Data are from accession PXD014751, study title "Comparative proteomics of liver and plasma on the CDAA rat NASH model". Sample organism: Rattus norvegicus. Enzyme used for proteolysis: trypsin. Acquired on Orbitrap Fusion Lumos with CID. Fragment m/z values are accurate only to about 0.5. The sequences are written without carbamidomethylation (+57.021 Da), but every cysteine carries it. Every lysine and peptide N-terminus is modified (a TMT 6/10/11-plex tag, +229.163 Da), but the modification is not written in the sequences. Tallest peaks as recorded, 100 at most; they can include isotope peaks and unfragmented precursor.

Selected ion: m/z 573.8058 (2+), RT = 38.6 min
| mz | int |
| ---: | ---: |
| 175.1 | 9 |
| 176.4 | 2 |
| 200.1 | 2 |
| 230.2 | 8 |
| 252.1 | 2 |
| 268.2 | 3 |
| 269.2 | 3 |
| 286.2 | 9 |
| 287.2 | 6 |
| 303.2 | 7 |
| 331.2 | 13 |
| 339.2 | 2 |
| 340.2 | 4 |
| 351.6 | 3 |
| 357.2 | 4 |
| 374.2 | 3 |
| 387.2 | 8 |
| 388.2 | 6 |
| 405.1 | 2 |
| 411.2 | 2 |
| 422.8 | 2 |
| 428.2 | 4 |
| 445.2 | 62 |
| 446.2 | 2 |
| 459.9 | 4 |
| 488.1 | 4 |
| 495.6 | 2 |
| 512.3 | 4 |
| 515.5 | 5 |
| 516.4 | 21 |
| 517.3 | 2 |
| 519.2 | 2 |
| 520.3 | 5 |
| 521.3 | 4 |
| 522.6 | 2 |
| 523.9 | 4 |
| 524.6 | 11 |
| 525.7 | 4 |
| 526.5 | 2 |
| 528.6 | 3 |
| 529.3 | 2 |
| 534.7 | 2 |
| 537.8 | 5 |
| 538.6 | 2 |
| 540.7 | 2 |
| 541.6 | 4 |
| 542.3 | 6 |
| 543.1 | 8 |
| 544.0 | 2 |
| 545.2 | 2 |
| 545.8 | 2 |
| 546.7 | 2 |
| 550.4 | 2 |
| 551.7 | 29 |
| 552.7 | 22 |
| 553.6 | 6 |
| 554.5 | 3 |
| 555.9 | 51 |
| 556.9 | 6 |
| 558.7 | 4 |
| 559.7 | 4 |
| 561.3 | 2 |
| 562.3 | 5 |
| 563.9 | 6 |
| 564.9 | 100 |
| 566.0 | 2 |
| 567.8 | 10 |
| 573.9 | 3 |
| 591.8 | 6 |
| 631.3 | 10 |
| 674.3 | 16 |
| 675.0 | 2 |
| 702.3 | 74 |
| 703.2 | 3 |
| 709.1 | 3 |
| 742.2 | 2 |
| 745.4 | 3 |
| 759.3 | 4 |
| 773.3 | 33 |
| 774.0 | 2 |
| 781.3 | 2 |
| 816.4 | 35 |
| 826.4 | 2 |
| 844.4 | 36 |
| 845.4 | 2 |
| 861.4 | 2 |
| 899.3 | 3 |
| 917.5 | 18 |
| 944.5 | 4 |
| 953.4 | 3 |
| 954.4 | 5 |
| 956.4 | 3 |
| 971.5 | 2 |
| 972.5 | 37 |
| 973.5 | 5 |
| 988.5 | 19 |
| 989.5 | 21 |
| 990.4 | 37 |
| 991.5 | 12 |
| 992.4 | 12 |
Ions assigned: 175.1 y1, 286.2 y2-NH3, 331.2 b1, 357.2 y3-NH3, 374.2 y3, 428.2 y4-NH3, 445.2 y4, 446.2 y4 iso1, 516.4 b3, 517.3 b3 iso1, 564.9 p-H2O^2+, 631.3 y6, 702.3 b5, 703.2 b5 iso1, 745.4 a6, 759.3 y7, 773.3 b6, 816.4 y8, 826.4 b7-H2O, 844.4 b7, 845.4 b7 iso1, 944.5 a8, 954.4 b8-H2O, 972.5 b8, 973.5 b8 iso1
Candidates:
#1 TGQGEAAQR: 0.99
Modifications: only the fixed ones
Theoretical neutral mass: 1145.5992 Da
Precursor error: -1.9 ppm
Cleavages seen: 7 of 8
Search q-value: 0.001
Organism: Rattus norvegicus
Cleavage: one end was not made by the enzyme